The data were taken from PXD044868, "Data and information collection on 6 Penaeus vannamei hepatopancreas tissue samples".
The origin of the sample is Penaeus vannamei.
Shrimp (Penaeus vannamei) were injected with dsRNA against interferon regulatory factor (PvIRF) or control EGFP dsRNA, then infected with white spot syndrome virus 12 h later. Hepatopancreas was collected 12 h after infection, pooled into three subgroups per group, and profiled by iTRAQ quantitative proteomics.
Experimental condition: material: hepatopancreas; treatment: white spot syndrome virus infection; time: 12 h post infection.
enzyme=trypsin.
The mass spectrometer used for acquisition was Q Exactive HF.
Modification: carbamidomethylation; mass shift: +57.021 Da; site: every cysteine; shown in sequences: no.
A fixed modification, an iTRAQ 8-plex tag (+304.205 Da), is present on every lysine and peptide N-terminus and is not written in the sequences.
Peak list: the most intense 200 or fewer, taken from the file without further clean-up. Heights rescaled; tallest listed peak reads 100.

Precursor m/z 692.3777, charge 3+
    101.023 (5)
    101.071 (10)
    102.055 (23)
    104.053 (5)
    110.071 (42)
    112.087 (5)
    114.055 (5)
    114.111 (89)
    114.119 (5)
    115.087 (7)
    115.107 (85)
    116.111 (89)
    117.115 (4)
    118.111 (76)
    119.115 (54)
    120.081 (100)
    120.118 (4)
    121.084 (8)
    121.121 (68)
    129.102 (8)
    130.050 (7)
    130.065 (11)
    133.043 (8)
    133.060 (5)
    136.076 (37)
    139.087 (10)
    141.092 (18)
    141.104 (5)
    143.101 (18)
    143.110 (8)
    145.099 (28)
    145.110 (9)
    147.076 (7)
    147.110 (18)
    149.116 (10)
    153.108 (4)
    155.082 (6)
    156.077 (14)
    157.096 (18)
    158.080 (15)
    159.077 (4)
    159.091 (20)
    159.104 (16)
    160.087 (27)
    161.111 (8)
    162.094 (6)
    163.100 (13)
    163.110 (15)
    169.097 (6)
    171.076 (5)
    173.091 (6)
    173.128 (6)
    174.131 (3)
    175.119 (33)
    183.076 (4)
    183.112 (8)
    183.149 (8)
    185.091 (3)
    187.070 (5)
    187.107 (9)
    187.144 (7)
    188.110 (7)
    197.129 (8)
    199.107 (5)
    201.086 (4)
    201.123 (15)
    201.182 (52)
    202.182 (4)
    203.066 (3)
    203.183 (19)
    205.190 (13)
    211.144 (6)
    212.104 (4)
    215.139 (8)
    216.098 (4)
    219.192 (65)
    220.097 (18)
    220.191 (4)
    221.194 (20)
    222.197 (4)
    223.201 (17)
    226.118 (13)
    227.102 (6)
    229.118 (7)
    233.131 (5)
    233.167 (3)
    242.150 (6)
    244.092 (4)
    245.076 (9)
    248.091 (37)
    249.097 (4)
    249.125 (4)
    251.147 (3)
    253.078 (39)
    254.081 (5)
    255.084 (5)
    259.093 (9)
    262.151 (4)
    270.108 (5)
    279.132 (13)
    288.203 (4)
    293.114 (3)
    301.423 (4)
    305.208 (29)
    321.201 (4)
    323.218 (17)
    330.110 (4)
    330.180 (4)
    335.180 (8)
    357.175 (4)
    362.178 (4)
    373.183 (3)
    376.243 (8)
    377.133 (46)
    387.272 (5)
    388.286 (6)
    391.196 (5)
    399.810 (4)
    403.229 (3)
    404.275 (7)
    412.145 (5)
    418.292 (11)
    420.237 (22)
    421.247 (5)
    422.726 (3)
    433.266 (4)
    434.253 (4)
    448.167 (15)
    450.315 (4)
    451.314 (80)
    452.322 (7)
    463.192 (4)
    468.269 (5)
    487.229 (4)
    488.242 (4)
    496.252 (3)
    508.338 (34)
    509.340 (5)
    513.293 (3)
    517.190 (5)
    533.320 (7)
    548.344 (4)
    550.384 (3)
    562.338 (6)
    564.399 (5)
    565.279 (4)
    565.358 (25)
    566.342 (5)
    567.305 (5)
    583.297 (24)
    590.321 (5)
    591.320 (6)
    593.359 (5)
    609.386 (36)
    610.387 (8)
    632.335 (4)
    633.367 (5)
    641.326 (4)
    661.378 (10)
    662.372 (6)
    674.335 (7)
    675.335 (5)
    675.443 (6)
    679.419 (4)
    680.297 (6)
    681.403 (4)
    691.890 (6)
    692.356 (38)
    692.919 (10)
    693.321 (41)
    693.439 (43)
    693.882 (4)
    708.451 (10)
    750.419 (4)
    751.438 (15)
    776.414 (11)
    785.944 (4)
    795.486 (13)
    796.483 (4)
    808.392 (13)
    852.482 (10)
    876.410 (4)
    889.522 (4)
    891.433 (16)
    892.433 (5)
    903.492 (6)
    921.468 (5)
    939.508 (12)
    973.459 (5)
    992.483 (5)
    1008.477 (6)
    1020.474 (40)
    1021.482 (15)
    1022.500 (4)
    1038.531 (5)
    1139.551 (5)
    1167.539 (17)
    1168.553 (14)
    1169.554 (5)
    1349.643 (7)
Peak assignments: 101.07 -> Imm-Q | 102.06 -> Imm-E | 114.11 -> tag reporter | 114.12 -> tag reporter | 115.11 -> tag reporter | 116.11 -> tag reporter | 117.12 -> tag reporter | 118.11 -> tag reporter | 119.12 -> tag reporter | 120.12 -> tag reporter | 121.12 -> tag reporter | 420.24 -> b1 | 451.31 -> y1 | 508.34 -> y2 | 509.34 -> y2 iso1 | 533.32 -> b2 | 609.39 -> y3 | 610.39 -> y3 iso1 | 661.38 -> b3 | 708.45 -> y4 | 776.41 -> b4 | 795.49 -> y5 | 796.48 -> y5 iso1 | 891.43 -> b5 | 892.43 -> b5 iso1 | 992.48 -> a6 | 1020.47 -> b6 | 1021.48 -> b6 iso1 | 1139.55 -> a7 | 1167.54 -> b7 | 1349.64 -> b9-H2O
Best hit: DLQDDEFLSVTGK
Confidence in the match: very strong
PTMs: only the fixed ones; Theoretical neutral mass: 2074.1044 Da; Precursor error: +3.3 ppm; Share of listed intensity explained: 33%; Bond coverage: 12 of 12; Protein match: DNA replication licensing factor MCM4 (C7M84_001213, A0A3R7PR63); Residues whose order the peaks leave open: none